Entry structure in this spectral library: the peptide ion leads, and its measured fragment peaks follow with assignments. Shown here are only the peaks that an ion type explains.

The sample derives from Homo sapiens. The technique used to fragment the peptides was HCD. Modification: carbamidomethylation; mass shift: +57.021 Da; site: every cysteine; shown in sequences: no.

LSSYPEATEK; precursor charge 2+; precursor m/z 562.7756
129.103,2.6 y1-H2O
136.076,9.7 Y immonium
147.113,2.3 y1
173.129,24.6 a2
183.113,6.7 b2-H2O
199.108,1.3 internal-PE-CO
201.124,23.0 b2
223.108,13.0 internal-SY-CO
227.103,5.0 internal-PE
233.092,2.0 internal-SY-H2O
251.103,2.6 internal-SY
258.145,1.7 y2-H2O
270.145,20.9 b3-H2O
276.155,1.9 y2
288.155,4.1 b3
298.140,5.8 internal-PEA
320.124,3.3 internal-SSY-H2O
337.672,19.7 y6++
338.135,1.1 internal-SSY
377.204,7.4 y3
399.189,3.8 internal-PEAT
419.204,2.9 y7++
430.230,1.6 y4-H2O
433.211,2.3 b4-H2O
448.241,12.4 y4
453.715,5.1 y8-H2O++
528.232,6.0 internal-PEATE
559.274,1.5 y5-H2O
577.285,4.6 y5
656.327,5.4 y6-H2O
674.337,100.0 y6
837.399,13.8 y7
906.424,3.6 y8-H2O
924.433,47.0 y8
993.451,3.3 y9-H2O
1011.465,31.8 y9
Assignment confidence: very strong, 99%

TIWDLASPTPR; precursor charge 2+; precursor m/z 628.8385
157.135,7.1 internal-LA-CO
159.093,44.3 W immonium
185.130,4.1 internal-LA
187.145,100.0 a2
215.140,26.7 b2
272.174,4.1 y2
302.117,18.0 internal-WD
415.201,16.1 internal-IWD
470.277,32.1 y4
498.242,6.3 b4-H2O
513.263,8.7 y9-NH3++
516.248,8.3 b4
557.308,57.8 y5
611.324,4.2 b5-H2O
741.430,51.6 y7
856.459,52.4 y8
1042.540,90.7 y9
Assignment confidence: very strong, 99%

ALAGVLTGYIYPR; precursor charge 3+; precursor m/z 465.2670
136.076,66.7 Y immonium
157.134,64.6 a2
175.120,5.9 y1
185.129,25.7 b2
218.119,3.9 y3++
228.135,9.5 internal-AGV
272.172,30.3 y2
274.663,6.0 y4++
341.220,7.4 internal-LAGV
384.262,6.9 a5
412.256,16.5 b5
435.236,93.5 y3
548.321,100.0 y4
596.333,20.1 y11-H2O++
665.404,8.5 b8-H2O
711.382,31.4 y5
768.403,55.8 y6
869.455,33.2 y7
Assignment confidence: very strong, 99%

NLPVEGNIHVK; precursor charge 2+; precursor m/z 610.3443
110.072,5.9 H immonium
129.103,7.1 y1-H2O
130.086,4.4 y1-NH3
147.113,8.1 y1
169.134,44.8 internal-PV-CO
197.129,22.4 internal-PV
200.140,87.4 a2
201.125,1.4 internal-VE-CO
209.140,3.1 internal-HV-CO
228.135,12.8 b2
229.118,1.3 internal-VE
237.135,5.4 internal-HV
246.181,8.2 y2
301.116,1.4 internal-EGN
307.176,1.3 b3-H2O
325.187,7.1 b3
326.171,9.9 internal-PVE
383.193,2.6 internal-PVEG
383.240,15.4 y3
422.215,3.1 internal-GNIH
448.254,2.9 y8++
487.776,3.5 y9-H2O++
496.324,3.5 y4
496.780,91.6 y9++
553.321,1.5 y10++
667.389,25.7 y6
778.425,11.2 y7-H2O
796.431,67.8 y7
895.500,28.7 y8
975.534,3.6 y9-NH3
992.556,100.0 y9
Assignment confidence: very strong, 99%